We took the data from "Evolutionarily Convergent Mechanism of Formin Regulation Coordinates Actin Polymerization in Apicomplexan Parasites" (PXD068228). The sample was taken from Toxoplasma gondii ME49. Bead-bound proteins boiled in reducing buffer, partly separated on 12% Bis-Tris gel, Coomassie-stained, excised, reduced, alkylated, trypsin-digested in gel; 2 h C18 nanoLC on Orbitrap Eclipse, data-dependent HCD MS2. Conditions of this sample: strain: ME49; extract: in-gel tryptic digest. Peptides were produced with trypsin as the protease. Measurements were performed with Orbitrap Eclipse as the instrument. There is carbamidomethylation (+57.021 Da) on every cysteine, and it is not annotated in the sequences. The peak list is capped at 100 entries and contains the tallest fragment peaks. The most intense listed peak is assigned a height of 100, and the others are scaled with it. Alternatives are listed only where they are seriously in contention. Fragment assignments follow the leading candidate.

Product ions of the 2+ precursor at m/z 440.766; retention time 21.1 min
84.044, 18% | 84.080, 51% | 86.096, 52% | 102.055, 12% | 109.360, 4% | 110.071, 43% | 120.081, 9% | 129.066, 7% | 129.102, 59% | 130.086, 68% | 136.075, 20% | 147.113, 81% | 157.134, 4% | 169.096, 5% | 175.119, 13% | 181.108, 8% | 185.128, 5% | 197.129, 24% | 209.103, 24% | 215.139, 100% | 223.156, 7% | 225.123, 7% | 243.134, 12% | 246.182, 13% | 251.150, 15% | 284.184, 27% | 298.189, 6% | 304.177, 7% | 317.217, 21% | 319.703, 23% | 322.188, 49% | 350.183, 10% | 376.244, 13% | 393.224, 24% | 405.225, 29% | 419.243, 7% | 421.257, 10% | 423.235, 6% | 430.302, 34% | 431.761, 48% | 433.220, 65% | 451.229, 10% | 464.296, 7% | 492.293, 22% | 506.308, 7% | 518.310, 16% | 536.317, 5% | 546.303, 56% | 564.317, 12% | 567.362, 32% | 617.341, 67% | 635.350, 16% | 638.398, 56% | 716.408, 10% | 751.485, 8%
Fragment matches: y1 +K 147.113, y2 +V 246.182, y3 +A 317.217, y4 +L 430.302, y5 +H 567.362, y5++ 284.184, y6 +A 638.398, y6++ 319.703, y7 +L 751.485, y7++ 376.244, b2 +EL 243.134, b4 +AH 451.229, b5 +L 564.317, b6 +A 635.350, y1-H2O 129.102, y1-NH3 130.086, b2-H2O 225.123, b4-H2O 433.220, b5-H2O 546.303, b6-H2O 617.341, b7-H2O 716.408, a1 102.055, a2 215.139, a4 423.235, a5 536.317, p-H2O++ 431.761, internal LA-CO 157.134, internal AH-CO 181.108, internal LA 185.128, internal AH 209.103, internal HL-CO 223.156, internal HL 251.150, internal LAH 322.188, internal AHLA 393.224, internal HLAV 421.257, imm E-H2O 84.044, imm K-NH3 84.080, imm L/I 86.096, imm H 110.071
Ranked matches:
* ELAHLAVK - 0.99
PTMs: none
Monoisotopic mass: 879.5178 Da
Bonds covered: 7 of 7
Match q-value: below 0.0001
Protein: dihydrolipoyllysine-residue succinyltransferase (TGME49_219550, A0A125YJF1)
Residues: 363-370
Precursor neutral mass: 879.517 Da